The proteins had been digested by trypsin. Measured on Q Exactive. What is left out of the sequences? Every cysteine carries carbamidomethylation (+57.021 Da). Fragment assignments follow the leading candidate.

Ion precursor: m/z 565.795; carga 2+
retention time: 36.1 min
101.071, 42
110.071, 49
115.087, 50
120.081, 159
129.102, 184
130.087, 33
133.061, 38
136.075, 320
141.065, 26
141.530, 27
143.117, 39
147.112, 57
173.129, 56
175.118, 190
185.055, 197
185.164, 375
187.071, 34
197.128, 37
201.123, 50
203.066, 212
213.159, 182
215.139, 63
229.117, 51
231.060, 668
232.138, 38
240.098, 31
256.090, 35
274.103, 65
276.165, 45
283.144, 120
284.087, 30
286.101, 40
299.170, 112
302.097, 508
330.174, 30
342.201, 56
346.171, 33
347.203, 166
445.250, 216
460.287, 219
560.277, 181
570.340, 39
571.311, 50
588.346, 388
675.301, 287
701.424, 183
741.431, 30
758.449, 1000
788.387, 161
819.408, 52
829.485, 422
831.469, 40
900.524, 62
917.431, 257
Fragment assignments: 175.118 y1, 276.165 y2, 347.203 y3, 460.287 y4, 588.346 y5, 701.424 y6, 758.449 y7, 829.485 y8, 900.524 y9, 231.060 b2, 302.097 b3, 330.174 y3-17, 570.340 y5-18, 284.087 b3-18, 203.066 a2, 274.103 a3, 187.071 DA internal, 299.170 GLQ internal, 101.071 immonium Q
Top candidate: DDAAGLQIATR
Confidence: 99%
Also possible: n/a
Formula: C46H79N15O18
Matched intensity: 55%
Bonds covered: 9 of 10
Measured neutral mass: 1129.575 Da